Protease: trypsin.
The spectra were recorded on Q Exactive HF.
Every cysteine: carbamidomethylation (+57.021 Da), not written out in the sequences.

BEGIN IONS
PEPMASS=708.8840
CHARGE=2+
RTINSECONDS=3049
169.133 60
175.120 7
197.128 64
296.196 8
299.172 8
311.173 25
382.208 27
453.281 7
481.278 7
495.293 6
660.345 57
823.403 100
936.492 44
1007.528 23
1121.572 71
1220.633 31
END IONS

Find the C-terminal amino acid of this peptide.
Arginine, written R.

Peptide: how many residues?
Its length is 13 residues.

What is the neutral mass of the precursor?
The expression (m/z − 1.00728) × 2 evaluates to 1415.753 Da.

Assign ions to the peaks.
175.120 → y1 +R
660.345 → y6
823.403 → y7 +Y
936.492 → y8 +L
1007.528 → y9 +A
1121.572 → y10 +N
1220.633 → y11 +V
197.128 → b2 +VP
296.196 → b3 +V
481.278 → b5 +NA
169.133 → a2
453.281 → a5
299.172 → int NAL
311.173 → int PVN
382.208 → int PVNA
495.293 → int PVNAL

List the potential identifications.
VPVNALYGAQTQR
Confidence in the match: 0.99
Other possibilities: none found